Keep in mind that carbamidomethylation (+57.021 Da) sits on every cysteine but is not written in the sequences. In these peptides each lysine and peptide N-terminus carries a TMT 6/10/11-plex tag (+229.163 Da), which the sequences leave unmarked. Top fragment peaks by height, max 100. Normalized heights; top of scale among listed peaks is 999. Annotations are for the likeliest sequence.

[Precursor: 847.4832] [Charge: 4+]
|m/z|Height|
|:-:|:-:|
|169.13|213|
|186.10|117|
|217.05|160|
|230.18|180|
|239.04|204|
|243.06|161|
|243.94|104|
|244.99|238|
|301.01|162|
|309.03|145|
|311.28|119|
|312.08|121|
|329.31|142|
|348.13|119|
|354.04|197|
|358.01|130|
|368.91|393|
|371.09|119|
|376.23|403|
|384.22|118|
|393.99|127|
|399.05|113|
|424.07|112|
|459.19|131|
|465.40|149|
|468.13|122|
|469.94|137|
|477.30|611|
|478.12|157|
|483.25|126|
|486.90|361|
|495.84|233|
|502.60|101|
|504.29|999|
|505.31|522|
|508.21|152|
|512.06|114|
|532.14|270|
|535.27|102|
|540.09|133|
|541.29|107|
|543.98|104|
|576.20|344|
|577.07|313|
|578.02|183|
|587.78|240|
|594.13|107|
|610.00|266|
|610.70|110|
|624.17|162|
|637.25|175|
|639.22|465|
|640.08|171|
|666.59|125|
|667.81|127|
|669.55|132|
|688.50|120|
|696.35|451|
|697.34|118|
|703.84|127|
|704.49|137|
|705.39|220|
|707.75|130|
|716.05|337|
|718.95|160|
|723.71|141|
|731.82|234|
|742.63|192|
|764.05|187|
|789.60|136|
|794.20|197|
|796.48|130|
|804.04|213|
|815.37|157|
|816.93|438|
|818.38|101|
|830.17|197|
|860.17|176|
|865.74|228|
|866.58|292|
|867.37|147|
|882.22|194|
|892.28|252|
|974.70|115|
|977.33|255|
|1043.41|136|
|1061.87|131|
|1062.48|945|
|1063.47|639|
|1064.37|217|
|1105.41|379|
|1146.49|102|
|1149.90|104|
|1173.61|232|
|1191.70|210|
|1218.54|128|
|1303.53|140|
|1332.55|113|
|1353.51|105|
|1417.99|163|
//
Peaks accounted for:
y7: 1062.48
y7 iso1: 1063.47
y2: 477.30
b5-H3PO4: 639.22
b6-H3PO4: 696.35
b15-H3PO4^2: 816.93
y1: 376.23
b9: 1105.41
y3: 576.20
b12^2: 716.05
y8-NH3: 1173.61
y4: 705.39
b6: 794.20
b5-H3PO4 iso1: 640.08
b1: 301.01
y2 iso1: 478.12
y9: 1303.53
y2-H2O: 459.19
b10: 1218.54
b6-H3PO4 iso1: 697.34
y5: 818.38
Top candidate: ALGS(ph)VGPVDLLVNNAAVALLQPFLEVTK (0.99)
Chemical formula: C147[13C]8H259N34[15N]2O45P; Calculated mass: 3385.9032 Da; Error: +0.2 ppm; Taxon: Homo sapiens; Observed mass: 3385.904 Da; Stretches of unproven order: L2-G6, P7-D9, L11-V12, N13-L19, L20-Q21, P22-F23

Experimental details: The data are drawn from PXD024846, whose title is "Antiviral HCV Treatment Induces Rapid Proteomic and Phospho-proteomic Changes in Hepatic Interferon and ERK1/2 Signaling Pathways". Biological source: Homo sapiens. Conditions of this sample: material: liver biopsy; clinical group: chronic hepatitis C virus infection; treatment: before and after direct-acting antiviral therapy mixed in TMT plex. Data were collected on Orbitrap Fusion. Fragment m/z values are accurate only to about 0.5.